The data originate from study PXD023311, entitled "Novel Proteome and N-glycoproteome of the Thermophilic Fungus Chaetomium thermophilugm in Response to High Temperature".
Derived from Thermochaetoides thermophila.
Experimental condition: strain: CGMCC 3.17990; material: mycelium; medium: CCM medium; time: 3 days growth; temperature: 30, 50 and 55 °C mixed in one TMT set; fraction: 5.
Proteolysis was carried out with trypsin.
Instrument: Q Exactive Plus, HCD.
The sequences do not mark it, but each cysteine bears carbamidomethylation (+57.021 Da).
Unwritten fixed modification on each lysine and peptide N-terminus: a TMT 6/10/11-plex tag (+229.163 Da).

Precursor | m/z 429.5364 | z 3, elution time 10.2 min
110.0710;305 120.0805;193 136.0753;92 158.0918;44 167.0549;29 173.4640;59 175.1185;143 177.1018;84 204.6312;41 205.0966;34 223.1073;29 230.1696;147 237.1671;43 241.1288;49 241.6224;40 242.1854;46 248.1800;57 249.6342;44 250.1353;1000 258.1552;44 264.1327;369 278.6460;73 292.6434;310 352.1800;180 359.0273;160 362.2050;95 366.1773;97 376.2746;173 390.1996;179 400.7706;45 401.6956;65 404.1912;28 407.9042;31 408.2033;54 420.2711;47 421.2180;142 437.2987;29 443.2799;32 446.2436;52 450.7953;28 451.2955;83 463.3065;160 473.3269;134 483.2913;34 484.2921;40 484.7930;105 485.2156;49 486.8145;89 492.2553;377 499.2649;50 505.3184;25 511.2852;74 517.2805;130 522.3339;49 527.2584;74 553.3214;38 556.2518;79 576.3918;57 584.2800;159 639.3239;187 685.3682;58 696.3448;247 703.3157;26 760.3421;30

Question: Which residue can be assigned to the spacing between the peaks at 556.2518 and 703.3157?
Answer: Gap of 147.0639 observed, consistent with residue mass 147.0684 for phenylalanine (F).

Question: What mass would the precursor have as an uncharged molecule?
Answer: Applying (m/z − 1.00728) × 3 yields 1285.587 Da.

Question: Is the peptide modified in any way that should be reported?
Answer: Yes, oxidation on M7.

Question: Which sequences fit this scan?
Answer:
#1 CHGFAYM(ox)R | secure

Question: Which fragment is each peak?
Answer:
- 175.1185: y1
- 485.2156: y3
- 556.2518: y4
- 703.3157: y5
- 760.3421: y6
- 390.1996: b1
- 527.2584: b2
- 264.1327: b2^2+
- 584.2800: b3
- 292.6434: b3^2+
- 366.1773: b4^2+
- 401.6956: b5^2+
- 158.0918: y1-NH3
- 258.1552: y2-CH4SO
- 421.2180: y3-CH4SO
- 492.2553: y4-CH4SO
- 639.3239: y5-CH4SO
- 696.3448: y6-CH4SO
- 362.2050: a1
- 499.2649: a2
- 408.2033: prec-CH4SO^3+
- 110.0710: imm. H
- 120.0805: imm. F
- 136.0753: imm. Y
- 230.1696: tag ion